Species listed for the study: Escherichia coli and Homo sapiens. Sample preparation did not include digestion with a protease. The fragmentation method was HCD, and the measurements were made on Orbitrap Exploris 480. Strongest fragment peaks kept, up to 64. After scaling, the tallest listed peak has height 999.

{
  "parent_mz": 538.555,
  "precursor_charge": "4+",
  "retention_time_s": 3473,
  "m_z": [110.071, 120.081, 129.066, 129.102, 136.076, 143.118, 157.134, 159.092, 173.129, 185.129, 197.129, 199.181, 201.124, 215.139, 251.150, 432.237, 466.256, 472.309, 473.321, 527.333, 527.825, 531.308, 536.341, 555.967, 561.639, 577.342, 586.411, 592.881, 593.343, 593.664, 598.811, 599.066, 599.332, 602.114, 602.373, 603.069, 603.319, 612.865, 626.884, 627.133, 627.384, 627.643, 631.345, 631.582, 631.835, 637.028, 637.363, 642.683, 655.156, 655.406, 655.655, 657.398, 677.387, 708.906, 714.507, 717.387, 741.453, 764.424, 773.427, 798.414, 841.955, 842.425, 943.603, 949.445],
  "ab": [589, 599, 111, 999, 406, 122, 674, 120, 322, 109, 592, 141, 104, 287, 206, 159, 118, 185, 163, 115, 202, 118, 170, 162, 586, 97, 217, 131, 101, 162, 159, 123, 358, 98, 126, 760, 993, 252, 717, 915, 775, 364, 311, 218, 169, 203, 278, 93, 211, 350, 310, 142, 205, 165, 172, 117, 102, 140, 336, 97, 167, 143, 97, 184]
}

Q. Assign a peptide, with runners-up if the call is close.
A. ELLLHECELQTQKLGRKI [99%]

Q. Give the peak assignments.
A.
ion	m/z
imm(H)	110.071
a2	215.139
y8^2	472.309
y4	473.321
y9-H2O^2	527.333
y9-NH3^2	527.825
y9^2	536.341
y14^3	561.639
y5	586.411
y10^2	592.881
y15^3	599.332
b16^3	631.345
y16^3	637.028
y16^3 iso1	637.363
y11^2	657.398
y12^2	708.906
y6	714.507
b6-H2O	717.387
y13-H2O^2	764.424
y13^2	773.427
y14^2	841.955
y8	943.603
b8-H2O	949.445

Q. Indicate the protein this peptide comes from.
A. SEC14-like protein 4 (SEC14L4, Q9UDX3, Homo sapiens), residues 129 to 146.

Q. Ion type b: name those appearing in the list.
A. b16.

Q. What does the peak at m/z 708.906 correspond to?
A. You are looking at y12^2 at m/z 708.906, which corresponds to the last 12 residues (CELQTQKLGRKI), charge 2+.